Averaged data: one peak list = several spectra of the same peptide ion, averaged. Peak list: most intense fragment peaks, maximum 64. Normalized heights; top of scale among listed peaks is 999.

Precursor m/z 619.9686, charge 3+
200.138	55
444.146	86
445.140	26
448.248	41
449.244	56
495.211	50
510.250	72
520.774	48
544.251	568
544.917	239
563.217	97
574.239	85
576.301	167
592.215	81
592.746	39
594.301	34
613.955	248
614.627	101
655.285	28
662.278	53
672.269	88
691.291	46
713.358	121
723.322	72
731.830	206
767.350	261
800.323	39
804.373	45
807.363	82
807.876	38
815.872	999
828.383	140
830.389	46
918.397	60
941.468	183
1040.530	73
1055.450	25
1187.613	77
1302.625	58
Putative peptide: QVPAC[Carbamidomethyl]DFVLDHQSVSR [high]
Modified residues: carbamidomethylation on C5
Residues whose order the peaks leave open: Q1-V2, S13-R16
What each peak is:
  200.14 a2
  444.15 PAC[Carbamidomethyl]D internal
  448.25 y4
  520.77 y9²⁺
  544.25 y14³⁺
  576.30 y5
  594.30 y10²⁺
  613.96 prec-H2O³⁺
  713.36 y6
  723.32 y12-NH3²⁺
  731.83 y12²⁺
  767.35 y13²⁺
  800.32 b7-H2O
  807.36 y14-NH3²⁺
  807.88 y14-NH3²⁺ iso1
  815.87 y14²⁺
  828.38 y7
  941.47 y8
  1040.53 y9
  1187.61 y10
  1302.63 y11

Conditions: Organism(s): Zea mays. The fragmentation method was CID.